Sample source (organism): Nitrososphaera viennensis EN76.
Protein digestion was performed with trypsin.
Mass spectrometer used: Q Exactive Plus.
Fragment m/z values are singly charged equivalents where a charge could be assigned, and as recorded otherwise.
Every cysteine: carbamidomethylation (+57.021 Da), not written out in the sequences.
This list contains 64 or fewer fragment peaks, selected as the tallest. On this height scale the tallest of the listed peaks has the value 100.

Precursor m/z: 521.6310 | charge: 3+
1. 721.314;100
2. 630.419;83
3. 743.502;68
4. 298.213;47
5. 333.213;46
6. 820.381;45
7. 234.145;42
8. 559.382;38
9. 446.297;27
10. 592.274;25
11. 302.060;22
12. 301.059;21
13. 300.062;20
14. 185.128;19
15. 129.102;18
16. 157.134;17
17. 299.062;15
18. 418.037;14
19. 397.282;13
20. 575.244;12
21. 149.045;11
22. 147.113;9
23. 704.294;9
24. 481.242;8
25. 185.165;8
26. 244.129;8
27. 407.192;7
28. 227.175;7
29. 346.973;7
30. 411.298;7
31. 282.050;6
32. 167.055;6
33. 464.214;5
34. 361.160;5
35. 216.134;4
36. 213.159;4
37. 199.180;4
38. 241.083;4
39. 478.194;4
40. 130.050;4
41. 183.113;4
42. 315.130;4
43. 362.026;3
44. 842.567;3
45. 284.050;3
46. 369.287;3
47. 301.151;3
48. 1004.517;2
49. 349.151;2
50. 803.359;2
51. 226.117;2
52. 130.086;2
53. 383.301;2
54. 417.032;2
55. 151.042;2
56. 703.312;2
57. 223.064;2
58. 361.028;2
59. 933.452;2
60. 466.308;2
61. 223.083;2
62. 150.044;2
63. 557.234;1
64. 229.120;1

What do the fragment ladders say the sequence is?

Precursor at m/z 521.6310 and 3+, hence neutral mass 1561.871 Da.

The y-ion series, read from the C-terminus, with a start of 19.018 (water plus a proton):
y1 147.113: +128.095 = K
y2 234.145: +87.032 = S
y3 333.213: +99.068 = V
y4 446.297: +113.084 = L/I
y5 559.382: +113.085 = L/I
y6 630.419: +71.037 = A
y7 743.502: +113.083 = L/I
y8 842.567: +99.065 = V
MH+ exceeds the last y ion by 720.31, corresponding to an unread stretch

b series, N-terminal end first, starting from the mass of a proton (1.007):
b2 244.129: +243.122 = a gap, perhaps D + K, or R + S
b3 407.192: +163.063 = Y
b4 464.214: +57.022 = G
b5 592.274: +128.060 = Q
b6 721.314: +129.040 = E
b7 820.381: +99.067 = V

From these steps alone: [243.122 Da]YGQEVLALLVSK. Each L may be isoleucine.

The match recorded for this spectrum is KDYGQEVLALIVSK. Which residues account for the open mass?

Gap 243.122 -> KD (243.122)
Its calculated mass is 1561.872 Da, and the precursor gives 1561.871.

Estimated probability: 99%
Peak assignments: y1 147.113, y2 234.145, y3 333.213, y4 446.297, y5 559.382, y6 630.419, y7 743.502, y8 842.567, b2 244.129, b3 407.192, b4 464.214, b5 592.274, b6 721.314, b6(2+) 361.160, b7 820.381, y1-H2O 129.102, y1-NH3 130.086, b2-H2O 226.117, b5-NH3 575.244, b6-NH3 704.294, b7-NH3 803.359, a2 216.134, LA-CO internal 157.134, LA internal 185.128, VL-CO internal 185.165, LI-CO internal 199.180, VL internal 213.159, LI internal 227.175, EV internal 229.120, LAL internal 298.213, GQE internal 315.130, YGQ internal 349.151, VLAL internal 397.282, LALI internal 411.298, YGQE internal 478.194